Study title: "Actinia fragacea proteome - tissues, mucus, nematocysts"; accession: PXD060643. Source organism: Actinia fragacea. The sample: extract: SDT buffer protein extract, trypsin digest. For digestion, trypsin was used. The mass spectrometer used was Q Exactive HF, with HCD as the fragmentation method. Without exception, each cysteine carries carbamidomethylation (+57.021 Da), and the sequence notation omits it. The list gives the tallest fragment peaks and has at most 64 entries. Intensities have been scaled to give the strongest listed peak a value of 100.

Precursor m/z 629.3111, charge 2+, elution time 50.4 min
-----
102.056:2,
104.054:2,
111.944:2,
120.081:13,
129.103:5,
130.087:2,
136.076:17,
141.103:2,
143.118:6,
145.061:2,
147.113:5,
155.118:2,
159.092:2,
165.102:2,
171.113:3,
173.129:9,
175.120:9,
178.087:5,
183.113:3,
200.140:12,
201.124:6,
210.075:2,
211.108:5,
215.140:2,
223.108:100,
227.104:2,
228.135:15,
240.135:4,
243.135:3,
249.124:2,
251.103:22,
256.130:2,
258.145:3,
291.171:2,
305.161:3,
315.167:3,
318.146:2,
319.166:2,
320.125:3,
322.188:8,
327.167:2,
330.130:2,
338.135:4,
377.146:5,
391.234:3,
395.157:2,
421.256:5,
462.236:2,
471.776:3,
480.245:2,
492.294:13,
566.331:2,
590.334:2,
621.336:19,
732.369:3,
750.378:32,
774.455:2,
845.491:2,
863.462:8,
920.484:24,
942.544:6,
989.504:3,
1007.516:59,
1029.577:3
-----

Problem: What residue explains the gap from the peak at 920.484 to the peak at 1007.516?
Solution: Subtraction gives 87.032, which matches the residue mass of serine (S) (87.032).

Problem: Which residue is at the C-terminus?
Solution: Arginine (R)

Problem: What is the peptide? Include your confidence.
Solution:
* SYSGLEEAVFR (near certain, 99%)

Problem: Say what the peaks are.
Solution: imm. E at 102.06, imm. F at 120.08, imm. Y at 136.08, int(GL-CO) at 143.12, int(SG) at 145.06, int(GL) at 171.11, y1 at 175.12, int(LE-CO) at 215.14, a2 at 223.11, int(SGL-H2O) at 240.14, int(LE) at 243.14, b2 at 251.10, int(SGL) at 258.15, y2-NH3 at 305.16, b3-H2O at 320.13, y2 at 322.19, int(EEA) at 330.13, b3 at 338.14, b4-H2O at 377.15, b4 at 395.16, y3 at 421.26, y4 at 492.29, y5 at 621.34, y6-H2O at 732.37, y6 at 750.38, y7 at 863.46, y8 at 920.48, y9-H2O at 989.50, y9 at 1007.52

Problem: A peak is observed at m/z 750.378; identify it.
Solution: m/z 750.378 is assigned as y6, that is, the last 6 residues (EEAVFR), charge 1+.